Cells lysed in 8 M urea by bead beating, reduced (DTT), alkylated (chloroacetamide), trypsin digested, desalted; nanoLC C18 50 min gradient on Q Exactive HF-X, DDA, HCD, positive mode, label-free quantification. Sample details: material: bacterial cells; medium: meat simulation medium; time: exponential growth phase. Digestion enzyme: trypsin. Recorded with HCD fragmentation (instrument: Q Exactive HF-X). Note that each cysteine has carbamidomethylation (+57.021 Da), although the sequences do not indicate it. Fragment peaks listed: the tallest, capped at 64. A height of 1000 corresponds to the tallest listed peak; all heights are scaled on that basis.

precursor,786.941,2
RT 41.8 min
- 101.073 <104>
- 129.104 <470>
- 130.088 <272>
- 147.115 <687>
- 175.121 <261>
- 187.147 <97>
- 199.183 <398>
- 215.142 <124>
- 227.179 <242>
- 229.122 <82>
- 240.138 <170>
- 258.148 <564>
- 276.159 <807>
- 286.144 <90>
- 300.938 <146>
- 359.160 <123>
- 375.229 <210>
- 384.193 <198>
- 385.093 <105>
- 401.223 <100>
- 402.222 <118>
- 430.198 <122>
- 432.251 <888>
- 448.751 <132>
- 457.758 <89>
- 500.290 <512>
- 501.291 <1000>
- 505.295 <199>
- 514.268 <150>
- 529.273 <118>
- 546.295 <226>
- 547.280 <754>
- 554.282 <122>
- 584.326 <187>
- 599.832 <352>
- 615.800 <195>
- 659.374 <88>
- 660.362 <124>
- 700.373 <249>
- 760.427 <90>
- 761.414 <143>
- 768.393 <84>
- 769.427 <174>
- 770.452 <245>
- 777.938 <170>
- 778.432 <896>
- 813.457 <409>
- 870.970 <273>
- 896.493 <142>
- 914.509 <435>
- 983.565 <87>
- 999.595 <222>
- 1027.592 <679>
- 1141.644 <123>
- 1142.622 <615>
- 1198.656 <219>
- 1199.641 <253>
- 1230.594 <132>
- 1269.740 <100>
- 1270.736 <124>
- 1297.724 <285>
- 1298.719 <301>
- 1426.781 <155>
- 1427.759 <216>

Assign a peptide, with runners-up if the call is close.
RVEESVLTINGVEK
Match confidence: very strong

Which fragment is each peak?
| m/z | ion |
|---|---|
| 147.115 | y1 |
| 276.159 | y2 |
| 375.229 | y3 |
| 432.251 | y4 |
| 546.295 | y5 |
| 659.374 | y6 |
| 760.427 | y7 |
| 514.268 | b4 |
| 700.373 | b6 |
| 813.457 | b7 |
| 914.509 | b8 |
| 457.758 | b8^2 |
| 1027.592 | b9 |
| 1141.644 | b10 |
| 1198.656 | b11 |
| 599.832 | b11^2 |
| 1297.724 | b12 |
| 1426.781 | b13 |
| 129.104 | y1-18 |
| 130.088 | y1-17 |
| 258.148 | y2-18 |
| 529.273 | y5-17 |
| 896.493 | b8-18 |
| 448.751 | b8-18^2 |
| 505.295 | b9-18^2 |
| 999.595 | a9 |
| 1269.740 | a12 |
| 777.938 | precursor-18^2 |
| 778.432 | precursor-17^2 |
| 187.147 | int. LT-28 |
| 215.142 | int. LT |
| 229.122 | int. VE |
| 286.144 | int. GVE |
| 1270.736 | a12+i |
| 1298.719 | b12+i |

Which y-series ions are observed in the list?
y1, y2, y3, y4, y5, y6 and y7.